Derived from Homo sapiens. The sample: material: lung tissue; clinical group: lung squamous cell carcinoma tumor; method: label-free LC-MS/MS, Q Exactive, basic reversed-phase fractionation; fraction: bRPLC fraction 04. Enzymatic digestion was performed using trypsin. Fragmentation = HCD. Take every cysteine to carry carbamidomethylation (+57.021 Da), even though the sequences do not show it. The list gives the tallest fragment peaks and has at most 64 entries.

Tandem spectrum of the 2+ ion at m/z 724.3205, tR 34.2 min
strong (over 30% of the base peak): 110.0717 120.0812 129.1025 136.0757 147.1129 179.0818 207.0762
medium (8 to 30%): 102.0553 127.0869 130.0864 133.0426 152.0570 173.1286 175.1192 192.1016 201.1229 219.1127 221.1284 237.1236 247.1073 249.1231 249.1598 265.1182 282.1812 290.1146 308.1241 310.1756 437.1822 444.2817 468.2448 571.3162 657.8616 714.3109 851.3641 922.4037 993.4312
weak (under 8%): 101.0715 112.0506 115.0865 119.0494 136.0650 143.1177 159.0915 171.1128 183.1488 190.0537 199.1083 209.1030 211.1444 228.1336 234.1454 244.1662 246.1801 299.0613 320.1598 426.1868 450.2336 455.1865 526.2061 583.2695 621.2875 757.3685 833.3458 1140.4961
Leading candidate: [+43.0058]-YTFAAHMDGTYK 99%
Modifications: carbamylation on the N-terminus
Elemental formula: C65H90N16O20S
Monoisotopic mass: 1446.6238 Da
Mass error: +1.8 ppm
Bonds covered: 10 of 11
From protein: Transmembrane emp24 domain-containing protein 2 (TMED2, Q15363)
Species: Homo sapiens
Precursor neutral mass: 1446.626 Da
Order taken from the database: G9-T10
Assignments: 136.08 [Y immonium], 129.10 [y1-H2O], 120.08 [F immonium], 147.11 [y1], 179.08 [a1], 110.07 [H immonium], 207.08 [b1], 290.11 [b2-H2O], 130.09 [y1-NH3], 308.12 [b2], 714.31 [y6], 851.36 [y7], 247.11 [internal TY-H2O], 310.18 [y2], 468.24 [y4], 922.40 [y8], 993.43 [y9], 265.12 [internal TY], 237.12 [internal TY-CO], 249.12 [internal TF], 437.18 [b3-H2O], 221.13 [internal TF-CO], 219.11 [internal FA], 209.10 [internal AH], 320.16 [internal TFA], 583.27 [y5], 621.29 [y11²⁺], 455.19 [b3], 450.23 [y4-H2O], 1140.50 [y10], 426.19 [y7²⁺], 833.35 [y7-H2O]